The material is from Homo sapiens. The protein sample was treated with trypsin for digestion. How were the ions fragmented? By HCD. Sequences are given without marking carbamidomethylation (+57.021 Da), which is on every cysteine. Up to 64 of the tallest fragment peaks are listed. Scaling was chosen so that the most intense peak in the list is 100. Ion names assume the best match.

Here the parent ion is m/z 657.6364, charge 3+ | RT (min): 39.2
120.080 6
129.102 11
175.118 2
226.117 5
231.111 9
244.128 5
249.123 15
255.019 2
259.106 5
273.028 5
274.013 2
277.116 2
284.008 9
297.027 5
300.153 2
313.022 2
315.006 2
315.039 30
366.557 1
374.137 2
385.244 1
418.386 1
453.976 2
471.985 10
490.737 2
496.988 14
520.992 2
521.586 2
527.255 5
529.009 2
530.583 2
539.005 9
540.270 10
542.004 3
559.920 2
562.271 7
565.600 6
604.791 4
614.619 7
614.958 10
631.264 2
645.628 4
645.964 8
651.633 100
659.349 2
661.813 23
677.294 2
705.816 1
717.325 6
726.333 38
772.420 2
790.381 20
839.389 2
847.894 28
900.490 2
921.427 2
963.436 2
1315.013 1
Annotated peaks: p-H2O^3+ at 651.633 | y11^2+ at 726.333 | y13^2+ at 847.894 | y10^2+ at 661.813 | y12^2+ at 790.381 | a2 at 249.123 | y8^2+ at 540.270 | y14^3+ isotope at 614.958 | y4 at 562.271 | y14^3+ at 614.619 | y11-H2O^2+ at 717.325 | y13^3+ at 565.600 | immonium F at 120.080 | y12^3+ at 527.255 | DK internal at 244.128 | b2-H2O at 259.106 | y9^2+ at 604.791 | y7^2+ at 490.737 | y5 at 677.294 | y7-NH3 at 963.436 | b2 at 277.116 | y1 at 175.118 | b5-H2O at 631.264 | y14^2+ at 921.427 | b3-H2O at 374.137
Sequence: EFDKENEVFRDWNSR
Match probability: 0.99
Lower-ranked matches: none
Modifications: none | Molecular formula: C86H123N25O29 | Monoisotopic mass: 1969.8919 Da | Mass error: -2.3 ppm | Explained intensity: 66% | Source protein: Zinc finger CCCH domain-containing protein 18 (ZC3H18, Q86VM9) | Organism: Homo sapiens | Residues the ladder does not order: F9-R10, W12-S14